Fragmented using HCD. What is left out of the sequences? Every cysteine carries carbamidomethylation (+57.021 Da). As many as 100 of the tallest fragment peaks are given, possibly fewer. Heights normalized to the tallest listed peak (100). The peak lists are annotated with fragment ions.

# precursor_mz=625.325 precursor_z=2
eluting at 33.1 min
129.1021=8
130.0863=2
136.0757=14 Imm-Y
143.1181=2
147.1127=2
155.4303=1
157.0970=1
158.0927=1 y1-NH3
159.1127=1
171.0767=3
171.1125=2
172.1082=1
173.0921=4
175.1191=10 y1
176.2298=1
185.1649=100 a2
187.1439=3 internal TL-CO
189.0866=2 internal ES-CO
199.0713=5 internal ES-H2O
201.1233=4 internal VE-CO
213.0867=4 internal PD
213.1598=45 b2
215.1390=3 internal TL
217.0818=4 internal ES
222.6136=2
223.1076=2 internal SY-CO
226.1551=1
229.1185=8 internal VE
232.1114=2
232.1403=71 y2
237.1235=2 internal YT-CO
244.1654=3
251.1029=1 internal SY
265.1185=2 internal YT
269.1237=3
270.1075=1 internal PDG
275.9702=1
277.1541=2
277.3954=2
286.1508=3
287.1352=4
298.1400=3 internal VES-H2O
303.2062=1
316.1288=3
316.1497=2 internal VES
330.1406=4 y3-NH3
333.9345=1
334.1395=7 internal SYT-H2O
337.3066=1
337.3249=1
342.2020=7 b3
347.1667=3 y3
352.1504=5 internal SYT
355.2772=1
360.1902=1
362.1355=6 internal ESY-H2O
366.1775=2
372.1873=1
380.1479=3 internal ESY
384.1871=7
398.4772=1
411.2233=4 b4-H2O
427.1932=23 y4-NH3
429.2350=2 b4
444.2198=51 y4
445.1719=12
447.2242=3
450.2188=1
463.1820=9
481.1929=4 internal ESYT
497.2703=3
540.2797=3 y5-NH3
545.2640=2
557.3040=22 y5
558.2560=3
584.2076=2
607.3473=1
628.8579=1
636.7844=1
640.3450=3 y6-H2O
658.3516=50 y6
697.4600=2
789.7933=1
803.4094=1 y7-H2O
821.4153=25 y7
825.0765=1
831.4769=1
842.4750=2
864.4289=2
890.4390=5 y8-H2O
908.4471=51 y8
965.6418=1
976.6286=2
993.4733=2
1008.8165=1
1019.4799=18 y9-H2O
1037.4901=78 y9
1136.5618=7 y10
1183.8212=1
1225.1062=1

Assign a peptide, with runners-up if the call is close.
LVESYTLPDGR (confidence 99%)

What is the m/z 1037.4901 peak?
m/z 1037.4901 = y9; the last 9 residues (ESYTLPDGR), charge 1+.